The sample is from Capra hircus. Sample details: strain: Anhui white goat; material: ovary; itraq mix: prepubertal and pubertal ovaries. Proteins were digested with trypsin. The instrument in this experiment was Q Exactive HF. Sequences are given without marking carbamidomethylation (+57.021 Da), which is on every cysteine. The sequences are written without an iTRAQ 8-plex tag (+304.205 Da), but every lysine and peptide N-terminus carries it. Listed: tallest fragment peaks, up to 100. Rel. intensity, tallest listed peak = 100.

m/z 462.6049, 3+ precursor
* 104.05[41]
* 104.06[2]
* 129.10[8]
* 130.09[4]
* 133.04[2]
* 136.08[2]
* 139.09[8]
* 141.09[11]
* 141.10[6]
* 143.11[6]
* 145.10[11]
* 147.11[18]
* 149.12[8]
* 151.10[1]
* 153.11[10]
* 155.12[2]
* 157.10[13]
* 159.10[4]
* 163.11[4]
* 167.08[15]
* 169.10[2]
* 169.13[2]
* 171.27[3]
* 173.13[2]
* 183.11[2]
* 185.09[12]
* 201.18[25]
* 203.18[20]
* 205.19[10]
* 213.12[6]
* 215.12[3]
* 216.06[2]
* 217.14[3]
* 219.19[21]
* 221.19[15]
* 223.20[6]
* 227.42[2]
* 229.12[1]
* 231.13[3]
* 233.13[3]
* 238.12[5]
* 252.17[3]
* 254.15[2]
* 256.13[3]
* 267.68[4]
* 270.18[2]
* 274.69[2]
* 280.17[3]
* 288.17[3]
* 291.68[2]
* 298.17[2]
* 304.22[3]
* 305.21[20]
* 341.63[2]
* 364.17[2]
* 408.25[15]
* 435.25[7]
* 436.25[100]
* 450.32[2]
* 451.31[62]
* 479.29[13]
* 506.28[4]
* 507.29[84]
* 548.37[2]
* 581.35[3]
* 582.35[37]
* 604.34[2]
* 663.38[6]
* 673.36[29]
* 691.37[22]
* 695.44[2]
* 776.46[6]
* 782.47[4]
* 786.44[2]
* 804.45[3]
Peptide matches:
* MAPSIMK - 0.99
PTMs: only the fixed ones | Molecular formula: C47[13C]14H108N14[15N]2O15S2 | Calculated monoisotopic mass: 1384.8032 Da | Mass error: -7.4 ppm | Share of listed intensity explained: 65% | Stretches of unproven order: none
Ions assigned:
m/z 104.05: immonium M
m/z 157.10: int(PS-CO)
m/z 167.08: int(PS-H2O)
m/z 169.10: int(AP)
m/z 185.09: int(PS)
m/z 238.12: int(APS-H2O)
m/z 256.13: int(APS)
m/z 280.17: int(PSI-H2O)
m/z 291.68: y2++
m/z 298.17: int(PSI)
m/z 305.21: intact tag
m/z 408.25: a1
m/z 436.25: b1
m/z 451.31: y1
m/z 479.29: a2
m/z 507.29: b2
m/z 582.35: y2
m/z 604.34: b3
m/z 663.38: a4
m/z 673.36: b4-H2O
m/z 691.37: b4
m/z 695.44: y3
m/z 776.46: a5
m/z 782.47: y4
m/z 786.44: b5-H2O
m/z 804.45: b5